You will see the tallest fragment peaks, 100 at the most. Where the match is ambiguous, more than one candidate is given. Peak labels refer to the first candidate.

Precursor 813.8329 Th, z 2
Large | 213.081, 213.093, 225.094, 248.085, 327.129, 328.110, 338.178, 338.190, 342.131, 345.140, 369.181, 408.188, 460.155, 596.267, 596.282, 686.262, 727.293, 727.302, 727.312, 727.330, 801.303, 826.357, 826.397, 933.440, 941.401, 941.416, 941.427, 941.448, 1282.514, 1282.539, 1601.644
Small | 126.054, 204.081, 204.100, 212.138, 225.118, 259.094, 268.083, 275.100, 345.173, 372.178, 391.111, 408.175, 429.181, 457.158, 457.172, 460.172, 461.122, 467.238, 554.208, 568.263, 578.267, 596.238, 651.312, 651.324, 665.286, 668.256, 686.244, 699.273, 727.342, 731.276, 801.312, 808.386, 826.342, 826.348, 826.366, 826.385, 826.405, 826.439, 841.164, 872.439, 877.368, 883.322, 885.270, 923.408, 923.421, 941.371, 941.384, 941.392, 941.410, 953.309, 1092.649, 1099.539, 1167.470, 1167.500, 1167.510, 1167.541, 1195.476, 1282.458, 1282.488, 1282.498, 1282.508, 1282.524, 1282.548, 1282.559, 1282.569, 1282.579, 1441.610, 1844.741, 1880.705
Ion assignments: 248.085: y_2 | 345.140: y_3 | 460.172: y_4 | 686.262: y_6 | 801.303: y_7 | 225.094: b_2 | 338.178: b_3 | 596.267: b_5 | 727.312: b_6 | 826.385: b_7 | 941.401: b_8 | 1167.500: b_10 | 1282.524: b_11 | 327.129: y_3-H2O | 328.110: y_3-NH3 | 668.256: y_6-H2O | 883.322: y_8-NH3 | 578.267: b_5-H2O | 923.408: b_8-H2O | 342.131: int. DPE | 372.178: int. LEE | 457.158: int. DPED | 554.208: int. PEDPD
Possible identities:
1. SHLEEMVDPEDPDN (confidence 0.99)
Modified residues: none | Molecular formula: C66H99N17O29S | Calculated mass: 1625.6515 Da | Cleavages seen: 9 of 13 | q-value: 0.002 | Protein: Interferon alpha/beta receptor 2 (IFNAR2, P48551) | Location: 451-464 | Precursor neutral mass: 1625.651 Da | Stretches of unproven order: S1-H2, P9-E10, D13-N14

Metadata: Derived from Homo sapiens. Recorded for this sample: run type: fraction series; strain: IHW09004; material: HLA-homozygous B lymphoblastoid cells; medium: RPMI with 15% fetal bovine serum and sodium pyruvate; extract: HLA-DQ-bound peptides (SPVL3 antibody affinity eluate); fraction: RP-HPLC fraction 19. Peptides analyzed as is, no protease digest. Instrument for these spectra: TripleTOF 5600.